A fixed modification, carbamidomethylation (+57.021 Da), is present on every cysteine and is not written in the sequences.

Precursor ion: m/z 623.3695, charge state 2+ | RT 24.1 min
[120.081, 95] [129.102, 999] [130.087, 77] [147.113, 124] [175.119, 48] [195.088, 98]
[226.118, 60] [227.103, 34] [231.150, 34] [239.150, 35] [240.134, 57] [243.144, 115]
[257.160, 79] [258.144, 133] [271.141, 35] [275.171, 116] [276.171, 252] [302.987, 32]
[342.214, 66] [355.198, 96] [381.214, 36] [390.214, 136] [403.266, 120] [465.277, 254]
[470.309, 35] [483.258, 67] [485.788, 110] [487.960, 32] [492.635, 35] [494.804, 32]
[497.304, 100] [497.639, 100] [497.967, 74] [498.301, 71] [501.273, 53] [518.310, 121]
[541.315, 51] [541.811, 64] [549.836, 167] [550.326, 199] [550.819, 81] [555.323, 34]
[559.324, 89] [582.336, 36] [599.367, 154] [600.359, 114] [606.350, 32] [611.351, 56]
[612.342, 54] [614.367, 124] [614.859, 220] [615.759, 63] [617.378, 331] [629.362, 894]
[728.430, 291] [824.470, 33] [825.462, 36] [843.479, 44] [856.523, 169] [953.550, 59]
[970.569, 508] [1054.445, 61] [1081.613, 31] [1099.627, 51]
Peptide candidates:
- FKNKVPEKQK | secure
Formula: C57H96N16O15
Mass error: +0.3 ppm
Share of listed intensity explained: 75%
Observed mass: 1244.724 Da
Stretches of unproven order: P6-E7
Fragment matches:
- immonium F, 120.08
- y1-H2O, 129.10
- y1-NH3, 130.09
- y1, 147.11
- PE internal, 227.10
- KN internal, 243.14
- y2-H2O, 257.16
- y2-NH3, 258.14
- y2, 275.17
- b2, 276.17
- NKV internal, 342.21
- PEK internal, 355.20
- b3, 390.21
- y3, 403.27
- KNKV internal, 470.31
- PEKQ internal, 483.26
- y8(2+), 485.79
- b4, 518.31
- b9-H2O(2+), 541.32
- y9(2+), 549.84
- b5-H2O, 599.37
- y5-H2O, 611.35
- y5-NH3, 612.34
- prec-H2O(2+), 614.37
- prec-NH3(2+), 614.86
- b5, 617.38
- y5, 629.36
- y6, 728.43
- b7-H2O, 825.46
- b7, 843.48
- y7, 856.52
- b8-H2O, 953.55
- y8, 970.57
- b9-H2O, 1081.61
- b9, 1099.63

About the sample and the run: The sample was taken from Homo sapiens. Sample details: strain: HCC1937; material: cells; extract: HLA class I bound peptides (immunoprecipitation); method: Q Exactive. Tandem mass spectra were obtained by HCD.